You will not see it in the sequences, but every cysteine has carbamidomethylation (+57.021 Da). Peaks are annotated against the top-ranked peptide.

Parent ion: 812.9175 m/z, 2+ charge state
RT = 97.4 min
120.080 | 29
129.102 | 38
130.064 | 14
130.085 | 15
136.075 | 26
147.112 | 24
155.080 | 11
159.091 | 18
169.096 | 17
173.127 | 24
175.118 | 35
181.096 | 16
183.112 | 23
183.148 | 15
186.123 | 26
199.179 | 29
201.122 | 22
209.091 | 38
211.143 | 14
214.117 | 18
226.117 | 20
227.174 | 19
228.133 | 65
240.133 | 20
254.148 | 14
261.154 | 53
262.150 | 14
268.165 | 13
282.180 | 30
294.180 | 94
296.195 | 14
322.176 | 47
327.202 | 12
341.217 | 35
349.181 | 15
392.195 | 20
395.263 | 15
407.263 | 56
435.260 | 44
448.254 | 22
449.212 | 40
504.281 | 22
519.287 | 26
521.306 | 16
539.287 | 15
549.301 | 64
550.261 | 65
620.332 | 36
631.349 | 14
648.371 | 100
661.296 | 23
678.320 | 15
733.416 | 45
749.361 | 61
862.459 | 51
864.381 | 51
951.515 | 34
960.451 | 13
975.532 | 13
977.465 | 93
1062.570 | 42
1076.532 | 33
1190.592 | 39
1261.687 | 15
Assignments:
147.11 y1
261.15 y2
392.20 y3
449.21 y4
550.26 y5
678.32 y6
749.36 y7
864.38 y8
977.47 y9
1076.53 y10
1190.59 y11
209.09 b2
322.18 b3
435.26 b4
549.30 b5
648.37 b6
129.10 y1-H2O
130.09 y1-NH3
661.30 y6-NH3
960.45 y9-NH3
631.35 b6-NH3
181.10 a2
294.18 a3
407.26 a4
521.31 a5
183.15 internal-PI-CO
186.12 internal-NV-CO
199.18 internal-IL-CO
211.14 internal-PI
214.12 internal-NV
227.17 internal-IL
228.13 internal-LN
327.20 internal-LNV
341.22 internal-ILN
Leading candidate: (pyro)-QPILNVLDAQTGMNK
Conf.: high, 99%
Modified residues: cyclisation to pyroglutamate on the N-terminus
Mass error: -5.3 ppm
Bonds covered: 13 of 14
Residues whose order the peaks leave open: Q1-P2

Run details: The sample analysed here came from Nitrospira moscoviensis. The sample: run type: fraction series; strain: M-1; genome: NZ_CP011801.1; material: cells; medium: NOB mineral salts medium with nitrite; setting: membrane bioreactor, steady state; extract: soluble protein fraction, high pH reversed-phase fractionated; fraction: high pH fraction 8. Proteins were proteolysed with trypsin. Instrument | Q Exactive.